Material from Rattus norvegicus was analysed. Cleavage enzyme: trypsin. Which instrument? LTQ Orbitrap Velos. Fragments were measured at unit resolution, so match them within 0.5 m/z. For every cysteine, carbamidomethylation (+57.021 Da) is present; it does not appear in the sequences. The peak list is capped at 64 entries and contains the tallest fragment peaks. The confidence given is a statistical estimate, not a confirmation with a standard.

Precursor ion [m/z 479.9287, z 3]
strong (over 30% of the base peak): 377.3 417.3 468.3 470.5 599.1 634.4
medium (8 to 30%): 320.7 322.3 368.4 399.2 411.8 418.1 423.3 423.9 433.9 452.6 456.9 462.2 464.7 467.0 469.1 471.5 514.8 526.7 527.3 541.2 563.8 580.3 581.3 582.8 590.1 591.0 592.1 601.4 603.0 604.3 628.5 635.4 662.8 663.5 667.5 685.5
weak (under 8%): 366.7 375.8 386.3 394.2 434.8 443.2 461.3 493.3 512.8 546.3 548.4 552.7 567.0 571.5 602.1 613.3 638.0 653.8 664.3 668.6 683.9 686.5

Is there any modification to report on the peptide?
Negative.

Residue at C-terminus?
Lysine, K.

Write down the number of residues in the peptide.
13 residues in total.

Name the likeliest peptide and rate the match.
- LGSQLADLHLENK | 0.99

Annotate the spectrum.
377.3 → y_6²⁺
634.4 → y_11²⁺
470.5 → y_8²⁺
468.3 → b_9²⁺
526.7 → y_9²⁺
662.8 → y_12²⁺
591.0 → y_10²⁺
386.3 → b_4

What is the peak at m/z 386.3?
m/z 386.3: b_4, the first 4 residues (LGSQ), charge 1+.

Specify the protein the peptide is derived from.
protein-ribulosamine 3-kinase (Fn3krp, F7F739), residues 629 to 641.